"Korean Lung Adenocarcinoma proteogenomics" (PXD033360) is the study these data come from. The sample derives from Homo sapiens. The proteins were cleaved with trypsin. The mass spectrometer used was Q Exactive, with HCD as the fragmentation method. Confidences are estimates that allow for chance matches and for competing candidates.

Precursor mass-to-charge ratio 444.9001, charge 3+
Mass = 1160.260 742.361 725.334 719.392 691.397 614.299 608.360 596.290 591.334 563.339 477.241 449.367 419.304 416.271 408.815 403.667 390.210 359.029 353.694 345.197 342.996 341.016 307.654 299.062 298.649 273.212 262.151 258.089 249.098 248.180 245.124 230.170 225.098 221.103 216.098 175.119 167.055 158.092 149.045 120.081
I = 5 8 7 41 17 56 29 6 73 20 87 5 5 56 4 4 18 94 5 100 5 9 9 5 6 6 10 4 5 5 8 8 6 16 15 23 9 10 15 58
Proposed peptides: {"[+229.1629]-DVFQHSQSR": 0.99}
Chemical formula: C54[13C]4H90N17[15N]O18; Monoisotopic mass: 1331.6785 Da; Precursor mass error: -0.0 ppm; Bond coverage: 7 of 8; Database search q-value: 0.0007; Protein: Constitutive coactivator of PPAR-gamma-like protein 1 (FAM120A, Q9NZB2); Residues: 305-313; Measured neutral mass: 1331.678 Da; Residues whose order the peaks leave open: V2-F3
Fragment annotation: imm. F at 120.081, y1-17 at 158.092, y1 at 175.119, SQ internal at 216.098, HS internal at 225.098, intact tag at 230.170, y2-17 at 245.124, y2 at 262.151, y5-18(2+) at 298.649, y5(2+) at 307.654, b1 at 345.197, y3 at 390.210, a2 at 416.271, y4 at 477.241, a3 at 563.339, b3 at 591.334, y5-18 at 596.290, y5 at 614.299, a4 at 691.397, b4 at 719.392, y6-17 at 725.334, y6 at 742.361